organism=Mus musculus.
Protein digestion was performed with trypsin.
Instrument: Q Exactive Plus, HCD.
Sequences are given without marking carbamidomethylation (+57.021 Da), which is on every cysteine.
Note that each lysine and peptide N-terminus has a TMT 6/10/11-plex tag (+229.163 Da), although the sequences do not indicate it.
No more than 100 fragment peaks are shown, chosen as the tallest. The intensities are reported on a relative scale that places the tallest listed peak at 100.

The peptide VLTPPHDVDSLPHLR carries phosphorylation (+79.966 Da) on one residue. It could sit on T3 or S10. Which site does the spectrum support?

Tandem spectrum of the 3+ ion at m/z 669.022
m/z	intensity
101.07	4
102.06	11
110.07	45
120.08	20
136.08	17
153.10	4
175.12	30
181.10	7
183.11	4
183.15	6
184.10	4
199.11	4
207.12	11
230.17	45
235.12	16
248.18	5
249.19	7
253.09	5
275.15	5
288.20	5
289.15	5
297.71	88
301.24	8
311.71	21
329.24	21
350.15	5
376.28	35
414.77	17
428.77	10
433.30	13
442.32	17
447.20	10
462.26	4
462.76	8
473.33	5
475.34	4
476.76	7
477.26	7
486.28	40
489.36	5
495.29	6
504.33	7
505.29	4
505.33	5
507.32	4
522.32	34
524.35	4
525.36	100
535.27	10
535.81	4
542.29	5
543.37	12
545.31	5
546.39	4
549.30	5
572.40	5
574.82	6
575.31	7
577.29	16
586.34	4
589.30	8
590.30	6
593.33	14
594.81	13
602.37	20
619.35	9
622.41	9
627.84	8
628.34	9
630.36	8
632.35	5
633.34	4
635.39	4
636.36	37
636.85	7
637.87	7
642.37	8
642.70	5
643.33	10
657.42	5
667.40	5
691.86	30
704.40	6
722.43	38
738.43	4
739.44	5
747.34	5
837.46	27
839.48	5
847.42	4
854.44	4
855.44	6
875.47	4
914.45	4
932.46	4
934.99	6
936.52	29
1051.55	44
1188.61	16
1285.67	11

Take y12 2+ at 691.86, y6 at 722.43 and y9 at 1051.55: this evidence fits T3 and not S10. T3 is the site: VLT[Phospho]PPHDVDSLPHLR.

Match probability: 99%
Assigned peaks:
- y1 +R, 175.12
- y2 +L, 288.20
- y4 +PH, 522.32
- y5 +L, 635.39
- y6 +S, 722.43
- y7 +D, 837.46
- y8 +V, 936.52
- y9 +D, 1051.55
- y10 +H, 1188.61
- y10 2+, 594.81
- y11 +P, 1285.67
- y11 2+, 643.33
- y12 2+ +P, 691.86
- b1 +V, 329.24
- b2 +L, 442.32
- b7 2+, 535.27
- y4-NH3, 505.29
- b3-H3PO4, 525.36
- b4-H3PO4, 622.41
- b6-H3PO4 2+, 428.77
- b7-H3PO4 2+, 486.28
- b8-H3PO4 2+, 535.81
- b9-H3PO4 2+, 593.33
- a1, 301.24
- p-H3PO4 3+, 636.36
- internal PH-CO, 207.12
- internal PH, 235.12
- internal HD, 253.09
- internal PHD, 350.15
- internal PPHD, 447.20
- H immonium, 110.07
- intact tag, 230.17